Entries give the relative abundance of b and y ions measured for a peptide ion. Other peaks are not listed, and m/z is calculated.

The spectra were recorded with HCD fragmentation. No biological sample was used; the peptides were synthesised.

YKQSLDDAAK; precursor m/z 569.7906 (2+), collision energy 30
147.113, 15.0 [y1]
218.150, 8.0 [y2]
289.187, 20.0 [y3]
292.166, 58.0 [b2]
404.214, 16.0 [y4]
420.224, 27.0 [b3]
424.211, 2.0 [y8++]
488.259, 52.0 [y9++]
507.256, 2.0 [b4]
519.241, 12.0 [y5]
620.340, 2.0 [b5]
632.325, 11.0 [y6]
719.357, 67.0 [y7]
735.367, 4.0 [b6]
847.416, 100.0 [y8]
850.394, 6.0 [b7]
921.431, 2.0 [b8]
975.511, 4.0 [y9]
992.468, 5.0 [b9]

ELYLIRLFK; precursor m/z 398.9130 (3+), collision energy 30
147.113, 29.0 [y1]
243.134, 2.0 [b2]
282.187, 9.0 [y4++]
294.181, 10.0 [y2]
338.729, 59.0 [y5++]
395.271, 100.0 [y6++]
407.265, 5.0 [y3]
476.803, 56.0 [y7++]
533.345, 1.0 [y8++]
563.366, 23.0 [y4]
676.450, 72.0 [y5]
789.535, 31.0 [y6]
952.598, 4.0 [y7]

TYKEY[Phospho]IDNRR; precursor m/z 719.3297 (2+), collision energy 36
175.119, 83.0 [y1]
265.118, 13.0 [b2]
393.213, 6.0 [b3]
445.263, 76.0 [y3]
458.705, 14.0 [y6++]
522.256, 33.0 [b4]
523.227, 16.0 [y7++]
560.290, 15.0 [y4]
587.274, 100.0 [y8++]
668.806, 44.0 [y9++]
673.374, 14.0 [y5]
765.286, 11.0 [b5]
878.370, 6.0 [b6]
916.404, 28.0 [y6]
993.396, 17.0 [b7]
1045.446, 52.0 [y7]
1173.541, 25.0 [y8]
1263.541, 6.0 [b9]

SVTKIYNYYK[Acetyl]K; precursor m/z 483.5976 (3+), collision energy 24
147.113, 3.0 [y1]
159.113, 55.0 [y2++]
187.108, 18.0 [b2]
317.218, 5.0 [y2]
322.176, 2.0 [y4++]
480.282, 13.0 [y3]
529.334, 1.0 [b5]
581.319, 6.0 [y8++]
631.843, 100.0 [y9++]
643.345, 11.0 [y4]
681.377, 3.0 [y10++]
692.398, 2.0 [b6]
757.388, 5.0 [y5]
806.441, 4.0 [b7]
920.451, 9.0 [y6]
1033.535, 13.0 [y7]